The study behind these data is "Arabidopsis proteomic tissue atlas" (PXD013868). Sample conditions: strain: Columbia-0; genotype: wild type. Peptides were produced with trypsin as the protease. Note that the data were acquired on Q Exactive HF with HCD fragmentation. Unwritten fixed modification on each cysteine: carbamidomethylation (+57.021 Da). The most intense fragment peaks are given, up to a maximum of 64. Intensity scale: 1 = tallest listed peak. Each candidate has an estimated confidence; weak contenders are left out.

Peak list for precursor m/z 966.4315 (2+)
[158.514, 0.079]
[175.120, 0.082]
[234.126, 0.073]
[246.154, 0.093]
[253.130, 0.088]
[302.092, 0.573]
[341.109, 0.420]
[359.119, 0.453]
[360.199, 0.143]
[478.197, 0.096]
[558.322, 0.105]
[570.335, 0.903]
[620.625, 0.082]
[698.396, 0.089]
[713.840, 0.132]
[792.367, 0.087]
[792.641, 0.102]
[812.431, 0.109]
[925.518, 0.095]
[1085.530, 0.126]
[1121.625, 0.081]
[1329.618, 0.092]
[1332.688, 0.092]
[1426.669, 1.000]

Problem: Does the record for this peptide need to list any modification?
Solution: Modifications to report: none.

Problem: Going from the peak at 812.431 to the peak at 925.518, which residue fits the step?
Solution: Gap 113.087: leucine or isoleucine (L/I), residue mass 113.084.

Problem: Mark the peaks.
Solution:
m/z 175.120: y1
m/z 246.154: y2
m/z 360.199: y3
m/z 570.335: y5
m/z 698.396: y6
m/z 812.431: y7
m/z 925.518: y8
m/z 1329.618: y11
m/z 1426.669: y12
m/z 713.840: y12^2
m/z 359.119: b3
m/z 341.109: b3-H2O

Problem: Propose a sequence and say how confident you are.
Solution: EDNFPDECLNQPINAR (firm)

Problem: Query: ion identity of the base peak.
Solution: The annotation at m/z 1426.669 is y12, which stands for the last 12 residues (PDECLNQPINAR), charge 1+.

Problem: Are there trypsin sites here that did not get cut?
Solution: The peptide contains none.